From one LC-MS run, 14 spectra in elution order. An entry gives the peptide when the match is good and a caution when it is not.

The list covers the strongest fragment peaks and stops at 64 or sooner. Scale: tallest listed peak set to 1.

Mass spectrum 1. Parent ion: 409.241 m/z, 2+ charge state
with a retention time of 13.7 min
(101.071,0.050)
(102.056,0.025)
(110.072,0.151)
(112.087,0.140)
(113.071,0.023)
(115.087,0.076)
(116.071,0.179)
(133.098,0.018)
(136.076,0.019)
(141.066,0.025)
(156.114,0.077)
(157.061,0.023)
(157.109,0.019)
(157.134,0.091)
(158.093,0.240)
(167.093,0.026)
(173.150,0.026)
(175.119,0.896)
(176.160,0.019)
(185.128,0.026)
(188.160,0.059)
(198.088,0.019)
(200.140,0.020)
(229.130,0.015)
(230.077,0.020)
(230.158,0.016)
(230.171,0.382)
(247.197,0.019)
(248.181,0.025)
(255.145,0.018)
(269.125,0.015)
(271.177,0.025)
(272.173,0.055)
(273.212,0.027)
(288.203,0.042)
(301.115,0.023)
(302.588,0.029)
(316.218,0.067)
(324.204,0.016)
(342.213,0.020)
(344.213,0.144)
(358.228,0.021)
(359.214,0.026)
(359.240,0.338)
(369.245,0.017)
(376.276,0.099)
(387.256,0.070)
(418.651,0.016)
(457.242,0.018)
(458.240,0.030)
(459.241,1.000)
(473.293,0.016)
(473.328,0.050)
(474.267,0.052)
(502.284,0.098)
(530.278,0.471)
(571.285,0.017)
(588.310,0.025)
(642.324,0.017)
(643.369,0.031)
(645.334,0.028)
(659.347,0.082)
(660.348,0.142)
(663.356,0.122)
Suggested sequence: not identified

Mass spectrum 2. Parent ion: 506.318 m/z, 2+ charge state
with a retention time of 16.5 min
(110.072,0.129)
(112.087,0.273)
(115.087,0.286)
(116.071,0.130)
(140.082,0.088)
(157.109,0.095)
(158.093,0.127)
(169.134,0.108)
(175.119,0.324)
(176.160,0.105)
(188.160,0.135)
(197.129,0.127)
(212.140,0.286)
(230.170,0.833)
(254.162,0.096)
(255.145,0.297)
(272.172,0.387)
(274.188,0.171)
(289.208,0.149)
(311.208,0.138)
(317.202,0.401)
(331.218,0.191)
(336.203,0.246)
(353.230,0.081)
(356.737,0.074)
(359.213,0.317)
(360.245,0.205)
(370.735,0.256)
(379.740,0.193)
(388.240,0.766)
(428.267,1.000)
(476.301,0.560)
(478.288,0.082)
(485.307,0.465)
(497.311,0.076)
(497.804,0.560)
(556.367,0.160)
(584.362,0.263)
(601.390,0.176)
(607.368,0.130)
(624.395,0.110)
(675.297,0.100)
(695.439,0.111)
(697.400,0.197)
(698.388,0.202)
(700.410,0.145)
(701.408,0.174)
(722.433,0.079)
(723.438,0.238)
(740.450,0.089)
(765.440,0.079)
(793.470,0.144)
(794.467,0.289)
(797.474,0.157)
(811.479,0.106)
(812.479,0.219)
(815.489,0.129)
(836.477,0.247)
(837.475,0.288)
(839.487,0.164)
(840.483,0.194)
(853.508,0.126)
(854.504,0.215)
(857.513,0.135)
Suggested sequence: [TMT6plex]-SAPVRPR
Reliability: likely
Labelled peaks:
mz,ion
230.170,cleaved tag
388.240,b(2)
497.804,precursor-17(2+)
317.202,b(1)
272.172,y(2)
175.119,y(1)
255.145,y(2)-17
112.087,R-17 immonium
584.362,b(4)
370.735,b(5)(2+)
723.438,b(5)-17
360.245,a(2)
556.367,a(4)
289.208,a(1)
607.368,y(5)-17
158.093,y(1)-17
624.395,y(5)
254.162,y(2)-18
157.109,y(1)-18
353.230,int(PVR)
497.311,precursor-18(2+)

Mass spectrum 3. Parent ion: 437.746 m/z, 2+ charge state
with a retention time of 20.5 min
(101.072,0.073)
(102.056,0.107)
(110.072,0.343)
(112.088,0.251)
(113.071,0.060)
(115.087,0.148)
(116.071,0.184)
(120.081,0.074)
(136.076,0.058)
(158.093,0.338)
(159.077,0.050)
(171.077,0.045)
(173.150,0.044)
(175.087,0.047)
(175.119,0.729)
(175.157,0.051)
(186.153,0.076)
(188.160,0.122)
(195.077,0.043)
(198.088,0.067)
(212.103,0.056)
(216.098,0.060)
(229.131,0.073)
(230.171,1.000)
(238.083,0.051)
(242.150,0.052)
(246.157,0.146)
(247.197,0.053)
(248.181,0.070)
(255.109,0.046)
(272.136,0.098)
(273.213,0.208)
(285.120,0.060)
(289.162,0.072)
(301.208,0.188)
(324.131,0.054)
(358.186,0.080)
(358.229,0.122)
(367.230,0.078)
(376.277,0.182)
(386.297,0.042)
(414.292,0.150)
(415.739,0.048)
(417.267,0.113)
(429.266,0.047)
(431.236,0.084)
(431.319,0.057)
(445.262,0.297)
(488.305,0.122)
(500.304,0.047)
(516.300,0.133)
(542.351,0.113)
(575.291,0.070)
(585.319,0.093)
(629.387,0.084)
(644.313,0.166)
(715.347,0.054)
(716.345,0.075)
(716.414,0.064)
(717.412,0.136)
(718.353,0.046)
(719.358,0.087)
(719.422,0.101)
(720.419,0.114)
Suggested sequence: unknown

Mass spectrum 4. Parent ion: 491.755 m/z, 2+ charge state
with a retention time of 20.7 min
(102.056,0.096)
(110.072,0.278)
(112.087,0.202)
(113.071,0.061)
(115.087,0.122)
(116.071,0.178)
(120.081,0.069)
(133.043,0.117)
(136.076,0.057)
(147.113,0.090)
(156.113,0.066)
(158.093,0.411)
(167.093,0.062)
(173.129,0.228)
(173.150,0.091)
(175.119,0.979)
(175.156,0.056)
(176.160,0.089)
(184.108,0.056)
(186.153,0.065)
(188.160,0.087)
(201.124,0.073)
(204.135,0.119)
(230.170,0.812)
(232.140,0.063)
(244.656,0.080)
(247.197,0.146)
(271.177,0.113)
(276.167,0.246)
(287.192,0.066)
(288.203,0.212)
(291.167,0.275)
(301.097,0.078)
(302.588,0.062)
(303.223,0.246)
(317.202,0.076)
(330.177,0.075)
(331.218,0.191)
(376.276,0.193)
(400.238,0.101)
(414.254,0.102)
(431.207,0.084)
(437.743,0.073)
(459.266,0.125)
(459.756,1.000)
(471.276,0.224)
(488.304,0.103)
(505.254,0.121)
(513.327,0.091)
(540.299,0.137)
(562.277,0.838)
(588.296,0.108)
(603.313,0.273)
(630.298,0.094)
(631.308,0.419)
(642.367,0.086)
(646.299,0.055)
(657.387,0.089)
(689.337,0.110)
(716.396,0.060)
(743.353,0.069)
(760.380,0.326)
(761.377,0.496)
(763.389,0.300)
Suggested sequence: unknown

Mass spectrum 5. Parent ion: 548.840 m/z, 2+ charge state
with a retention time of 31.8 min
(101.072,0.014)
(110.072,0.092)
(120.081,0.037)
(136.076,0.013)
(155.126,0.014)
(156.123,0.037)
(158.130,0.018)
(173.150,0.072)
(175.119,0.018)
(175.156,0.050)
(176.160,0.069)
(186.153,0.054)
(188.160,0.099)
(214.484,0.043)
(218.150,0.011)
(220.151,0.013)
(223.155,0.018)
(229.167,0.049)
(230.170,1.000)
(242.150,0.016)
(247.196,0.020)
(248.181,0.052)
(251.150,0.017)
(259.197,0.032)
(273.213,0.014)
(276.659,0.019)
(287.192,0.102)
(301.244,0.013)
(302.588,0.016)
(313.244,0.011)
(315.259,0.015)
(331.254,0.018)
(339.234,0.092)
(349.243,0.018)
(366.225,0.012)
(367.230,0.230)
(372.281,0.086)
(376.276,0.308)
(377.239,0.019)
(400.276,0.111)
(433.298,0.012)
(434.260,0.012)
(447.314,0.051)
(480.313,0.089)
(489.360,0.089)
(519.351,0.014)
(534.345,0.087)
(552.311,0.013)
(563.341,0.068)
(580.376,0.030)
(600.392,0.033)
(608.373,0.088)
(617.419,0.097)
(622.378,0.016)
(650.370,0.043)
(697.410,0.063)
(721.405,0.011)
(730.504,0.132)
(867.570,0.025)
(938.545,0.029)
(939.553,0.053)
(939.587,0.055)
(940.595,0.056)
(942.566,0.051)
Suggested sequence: no confident match

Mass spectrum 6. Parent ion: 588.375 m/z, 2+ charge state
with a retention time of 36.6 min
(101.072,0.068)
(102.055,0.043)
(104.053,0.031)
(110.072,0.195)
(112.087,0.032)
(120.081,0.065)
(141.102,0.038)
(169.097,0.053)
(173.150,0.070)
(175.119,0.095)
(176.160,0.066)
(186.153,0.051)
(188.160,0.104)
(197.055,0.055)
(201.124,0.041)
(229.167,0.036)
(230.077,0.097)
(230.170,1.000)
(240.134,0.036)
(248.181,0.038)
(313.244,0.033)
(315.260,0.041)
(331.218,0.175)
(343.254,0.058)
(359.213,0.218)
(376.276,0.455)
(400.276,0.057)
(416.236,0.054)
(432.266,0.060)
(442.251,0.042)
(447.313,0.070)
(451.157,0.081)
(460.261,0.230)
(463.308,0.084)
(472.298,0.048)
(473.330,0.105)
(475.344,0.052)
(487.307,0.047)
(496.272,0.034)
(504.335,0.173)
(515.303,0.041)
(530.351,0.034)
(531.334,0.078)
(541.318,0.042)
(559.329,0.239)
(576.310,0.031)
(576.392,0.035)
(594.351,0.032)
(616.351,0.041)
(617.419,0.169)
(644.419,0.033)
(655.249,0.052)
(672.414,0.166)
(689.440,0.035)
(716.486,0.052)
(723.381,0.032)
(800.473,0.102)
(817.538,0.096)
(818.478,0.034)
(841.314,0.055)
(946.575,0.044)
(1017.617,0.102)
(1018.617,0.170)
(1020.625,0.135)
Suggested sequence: [TMT6plex]-ESLLAGK[TMT6plex]
Reliability: unlikely
Competing matches: [TMT6plex]-ELSGAIK[TMT6plex] [unlikely]
Labelled peaks (top candidate):
mz,ion
230.170,cleaved tag
376.276,y(1)
559.329,b(3)
359.213,b(1)
331.218,a(1)
504.335,y(3)
617.419,y(4)
672.414,b(4)
800.473,b(6)
817.538,y(6)
531.334,a(3)
487.307,y(3)-17
102.055,E immonium
541.318,b(3)-18
644.419,a(4)

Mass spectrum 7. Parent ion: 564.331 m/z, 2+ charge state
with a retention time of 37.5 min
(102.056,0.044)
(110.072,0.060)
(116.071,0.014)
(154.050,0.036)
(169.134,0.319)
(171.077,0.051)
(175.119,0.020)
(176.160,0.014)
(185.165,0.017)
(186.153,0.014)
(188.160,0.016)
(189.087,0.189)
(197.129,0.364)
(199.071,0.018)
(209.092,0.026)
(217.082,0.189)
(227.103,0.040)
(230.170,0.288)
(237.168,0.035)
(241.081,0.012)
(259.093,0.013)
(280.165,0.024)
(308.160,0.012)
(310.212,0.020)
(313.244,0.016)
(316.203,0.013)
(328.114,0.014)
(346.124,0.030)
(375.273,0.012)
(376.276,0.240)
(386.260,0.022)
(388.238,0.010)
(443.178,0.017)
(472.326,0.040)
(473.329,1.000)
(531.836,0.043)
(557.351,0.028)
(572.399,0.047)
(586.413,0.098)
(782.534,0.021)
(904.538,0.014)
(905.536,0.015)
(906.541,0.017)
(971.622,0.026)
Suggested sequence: unknown

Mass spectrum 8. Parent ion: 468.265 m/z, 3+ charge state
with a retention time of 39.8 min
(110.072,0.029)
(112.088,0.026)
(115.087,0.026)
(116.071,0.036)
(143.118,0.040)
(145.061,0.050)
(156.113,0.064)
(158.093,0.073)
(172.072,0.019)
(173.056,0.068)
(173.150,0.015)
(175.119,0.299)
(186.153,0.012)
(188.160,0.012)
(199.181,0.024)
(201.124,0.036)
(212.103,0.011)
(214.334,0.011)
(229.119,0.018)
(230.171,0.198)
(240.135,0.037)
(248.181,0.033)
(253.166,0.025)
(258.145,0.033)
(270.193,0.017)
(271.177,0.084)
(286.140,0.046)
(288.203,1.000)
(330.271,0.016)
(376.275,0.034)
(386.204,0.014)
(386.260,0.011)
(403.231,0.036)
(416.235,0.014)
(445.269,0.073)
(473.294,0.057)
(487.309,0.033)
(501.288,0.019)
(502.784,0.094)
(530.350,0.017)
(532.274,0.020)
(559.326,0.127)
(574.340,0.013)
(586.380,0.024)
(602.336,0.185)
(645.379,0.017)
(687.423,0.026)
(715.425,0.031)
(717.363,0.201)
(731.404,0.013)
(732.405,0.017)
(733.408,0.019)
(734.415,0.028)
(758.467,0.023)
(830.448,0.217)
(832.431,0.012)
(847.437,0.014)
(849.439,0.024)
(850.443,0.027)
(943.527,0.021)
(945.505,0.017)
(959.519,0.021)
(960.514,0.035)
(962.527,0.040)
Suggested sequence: unidentified

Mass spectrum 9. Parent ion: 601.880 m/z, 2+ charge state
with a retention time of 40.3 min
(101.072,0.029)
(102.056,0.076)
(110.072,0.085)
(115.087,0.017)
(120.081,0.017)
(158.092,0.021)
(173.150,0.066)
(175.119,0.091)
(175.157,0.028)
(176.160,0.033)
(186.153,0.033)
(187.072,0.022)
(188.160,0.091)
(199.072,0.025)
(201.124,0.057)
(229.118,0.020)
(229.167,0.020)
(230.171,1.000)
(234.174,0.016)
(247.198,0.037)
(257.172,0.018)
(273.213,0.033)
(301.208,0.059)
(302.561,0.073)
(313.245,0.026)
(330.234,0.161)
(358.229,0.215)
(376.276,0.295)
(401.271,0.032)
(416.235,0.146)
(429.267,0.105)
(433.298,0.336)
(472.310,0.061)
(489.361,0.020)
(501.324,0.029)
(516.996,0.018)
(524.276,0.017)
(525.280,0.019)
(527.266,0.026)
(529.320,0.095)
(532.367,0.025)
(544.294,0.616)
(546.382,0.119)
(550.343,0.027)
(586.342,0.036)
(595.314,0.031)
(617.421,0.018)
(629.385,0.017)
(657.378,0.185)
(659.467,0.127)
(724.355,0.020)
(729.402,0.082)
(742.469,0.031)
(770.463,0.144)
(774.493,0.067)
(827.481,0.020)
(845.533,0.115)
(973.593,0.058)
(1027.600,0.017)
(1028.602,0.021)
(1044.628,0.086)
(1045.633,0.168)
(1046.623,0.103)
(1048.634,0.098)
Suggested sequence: [TMT6plex]-QADIIGK[TMT6plex]
Reliability: probable
Labelled peaks:
mz,ion
230.171,cleaved tag
544.294,b(3)
433.298,y(2)
376.276,y(1)
358.229,b(1)
657.378,b(4)
330.234,y(4)(2+)
770.463,b(5)
659.467,y(4)
546.382,y(3)
845.533,y(6)
429.267,b(2)
774.493,y(5)
201.124,int(DI-28)
401.271,a(2)
742.469,a(5)
101.072,Q immonium
527.266,b(3)-17
187.072,int(AD)
229.118,int(DI)
827.481,b(6)
629.385,a(4)

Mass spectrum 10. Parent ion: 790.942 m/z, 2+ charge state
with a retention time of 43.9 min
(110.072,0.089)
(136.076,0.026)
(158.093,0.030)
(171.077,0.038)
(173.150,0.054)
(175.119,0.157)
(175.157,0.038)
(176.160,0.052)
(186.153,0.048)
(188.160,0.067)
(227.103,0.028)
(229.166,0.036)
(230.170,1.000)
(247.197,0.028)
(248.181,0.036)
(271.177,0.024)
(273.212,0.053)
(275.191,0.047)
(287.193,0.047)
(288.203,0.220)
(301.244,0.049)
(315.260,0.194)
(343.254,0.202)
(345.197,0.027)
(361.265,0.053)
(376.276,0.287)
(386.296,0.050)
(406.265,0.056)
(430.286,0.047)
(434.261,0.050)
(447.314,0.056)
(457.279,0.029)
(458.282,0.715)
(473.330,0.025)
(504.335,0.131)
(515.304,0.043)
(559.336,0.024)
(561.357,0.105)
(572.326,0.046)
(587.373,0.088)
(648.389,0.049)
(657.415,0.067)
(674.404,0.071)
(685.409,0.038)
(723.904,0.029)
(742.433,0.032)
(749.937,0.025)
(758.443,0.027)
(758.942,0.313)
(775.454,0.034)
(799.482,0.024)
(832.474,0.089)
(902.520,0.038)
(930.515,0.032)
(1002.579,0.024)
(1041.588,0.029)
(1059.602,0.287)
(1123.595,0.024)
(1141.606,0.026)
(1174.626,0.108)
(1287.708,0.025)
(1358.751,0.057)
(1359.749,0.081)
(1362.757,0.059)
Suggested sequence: no confident match

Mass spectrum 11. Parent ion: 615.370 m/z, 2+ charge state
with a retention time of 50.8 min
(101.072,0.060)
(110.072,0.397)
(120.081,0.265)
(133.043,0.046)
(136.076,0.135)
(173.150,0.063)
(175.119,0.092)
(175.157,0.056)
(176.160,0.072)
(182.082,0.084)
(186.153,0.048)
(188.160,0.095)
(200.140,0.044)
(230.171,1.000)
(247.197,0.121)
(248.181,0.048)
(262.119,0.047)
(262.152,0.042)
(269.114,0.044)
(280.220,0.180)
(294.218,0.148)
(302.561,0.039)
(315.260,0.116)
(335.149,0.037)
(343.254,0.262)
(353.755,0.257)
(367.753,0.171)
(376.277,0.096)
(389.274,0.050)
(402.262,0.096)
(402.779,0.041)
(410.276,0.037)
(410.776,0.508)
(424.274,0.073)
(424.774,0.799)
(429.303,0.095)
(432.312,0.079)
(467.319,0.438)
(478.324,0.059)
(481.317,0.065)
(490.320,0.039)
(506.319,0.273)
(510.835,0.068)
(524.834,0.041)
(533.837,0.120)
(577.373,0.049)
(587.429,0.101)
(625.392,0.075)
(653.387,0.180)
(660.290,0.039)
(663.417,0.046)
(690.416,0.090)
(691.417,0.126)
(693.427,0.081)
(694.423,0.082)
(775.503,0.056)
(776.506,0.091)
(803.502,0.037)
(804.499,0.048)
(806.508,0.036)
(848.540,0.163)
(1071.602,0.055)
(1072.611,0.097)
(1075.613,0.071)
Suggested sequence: unassigned

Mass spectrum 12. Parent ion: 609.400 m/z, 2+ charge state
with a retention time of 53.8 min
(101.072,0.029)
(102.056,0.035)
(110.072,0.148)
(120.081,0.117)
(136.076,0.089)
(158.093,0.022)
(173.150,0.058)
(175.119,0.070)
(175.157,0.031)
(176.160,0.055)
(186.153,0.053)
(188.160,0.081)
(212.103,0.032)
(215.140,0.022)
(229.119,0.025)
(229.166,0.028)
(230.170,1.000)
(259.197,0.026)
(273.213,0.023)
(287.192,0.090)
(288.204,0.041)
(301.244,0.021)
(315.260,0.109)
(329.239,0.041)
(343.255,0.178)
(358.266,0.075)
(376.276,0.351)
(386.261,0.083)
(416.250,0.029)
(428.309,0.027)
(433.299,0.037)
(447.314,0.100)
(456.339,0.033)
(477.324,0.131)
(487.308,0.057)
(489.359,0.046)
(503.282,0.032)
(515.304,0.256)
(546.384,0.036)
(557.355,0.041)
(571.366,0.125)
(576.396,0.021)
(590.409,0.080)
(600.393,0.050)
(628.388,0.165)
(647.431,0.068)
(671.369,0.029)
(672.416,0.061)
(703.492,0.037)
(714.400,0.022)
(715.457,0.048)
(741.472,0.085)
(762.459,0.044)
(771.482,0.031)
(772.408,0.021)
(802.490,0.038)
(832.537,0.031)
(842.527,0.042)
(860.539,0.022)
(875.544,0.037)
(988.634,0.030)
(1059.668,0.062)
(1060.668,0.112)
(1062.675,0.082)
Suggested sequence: [TMT6plex]-LIDTVAK[TMT6plex]
Reliability: probable
Competing matches: [TMT6plex]-GVEILTK[TMT6plex] [unlikely]
Species: Mus musculus
Labelled peaks (top candidate):
mz,ion
230.170,cleaved tag
376.276,y(1)
343.255,b(1)
571.366,b(3)
315.260,a(1)
447.314,y(2)
358.266,y(1)-18
647.431,y(4)
672.416,b(4)
600.393,precursor-18(2+)
762.459,y(5)
842.527,b(6)
875.544,y(6)
546.384,y(3)
456.339,b(2)
771.482,b(5)

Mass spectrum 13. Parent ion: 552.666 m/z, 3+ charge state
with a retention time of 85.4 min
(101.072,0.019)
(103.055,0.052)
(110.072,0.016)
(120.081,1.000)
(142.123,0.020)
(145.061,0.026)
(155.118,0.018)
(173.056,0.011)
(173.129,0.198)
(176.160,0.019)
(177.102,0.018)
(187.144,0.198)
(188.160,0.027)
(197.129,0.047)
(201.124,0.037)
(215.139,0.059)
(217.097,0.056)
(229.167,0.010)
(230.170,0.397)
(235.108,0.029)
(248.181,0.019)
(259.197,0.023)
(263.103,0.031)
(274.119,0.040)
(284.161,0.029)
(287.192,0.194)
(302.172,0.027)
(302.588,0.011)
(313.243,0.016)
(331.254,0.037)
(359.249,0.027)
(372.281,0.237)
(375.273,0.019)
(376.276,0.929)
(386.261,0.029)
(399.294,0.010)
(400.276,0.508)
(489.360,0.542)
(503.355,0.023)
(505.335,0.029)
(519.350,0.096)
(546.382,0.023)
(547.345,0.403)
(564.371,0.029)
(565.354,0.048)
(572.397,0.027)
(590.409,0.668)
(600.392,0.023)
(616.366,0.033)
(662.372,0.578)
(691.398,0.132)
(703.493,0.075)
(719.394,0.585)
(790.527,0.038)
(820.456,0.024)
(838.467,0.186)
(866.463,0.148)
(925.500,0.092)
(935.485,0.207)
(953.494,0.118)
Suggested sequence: no confident match

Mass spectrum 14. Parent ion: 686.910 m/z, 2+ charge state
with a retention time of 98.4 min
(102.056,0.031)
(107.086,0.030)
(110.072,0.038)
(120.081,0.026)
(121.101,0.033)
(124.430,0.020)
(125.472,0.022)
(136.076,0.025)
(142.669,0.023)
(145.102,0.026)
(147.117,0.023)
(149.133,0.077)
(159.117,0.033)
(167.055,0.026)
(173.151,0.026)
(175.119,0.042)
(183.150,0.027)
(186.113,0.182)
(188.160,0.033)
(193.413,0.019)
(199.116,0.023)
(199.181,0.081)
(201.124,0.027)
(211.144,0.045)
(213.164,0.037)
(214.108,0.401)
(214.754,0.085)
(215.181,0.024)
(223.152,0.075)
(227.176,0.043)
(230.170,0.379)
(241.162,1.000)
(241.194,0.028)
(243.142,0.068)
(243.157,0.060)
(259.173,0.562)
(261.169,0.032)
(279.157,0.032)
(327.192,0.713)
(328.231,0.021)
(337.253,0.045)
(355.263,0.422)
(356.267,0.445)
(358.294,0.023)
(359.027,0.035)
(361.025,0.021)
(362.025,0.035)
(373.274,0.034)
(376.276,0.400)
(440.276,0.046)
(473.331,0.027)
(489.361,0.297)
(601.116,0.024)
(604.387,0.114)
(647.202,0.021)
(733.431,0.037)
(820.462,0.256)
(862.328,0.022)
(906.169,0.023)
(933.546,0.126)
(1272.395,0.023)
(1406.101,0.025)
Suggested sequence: unknown

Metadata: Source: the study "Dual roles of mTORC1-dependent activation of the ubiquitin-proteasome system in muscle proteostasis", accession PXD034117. The biological source of the sample is Mus musculus. Sample details: material: skeletal muscle. The sample was digested using trypsin. The spectra were recorded on Q Exactive HF.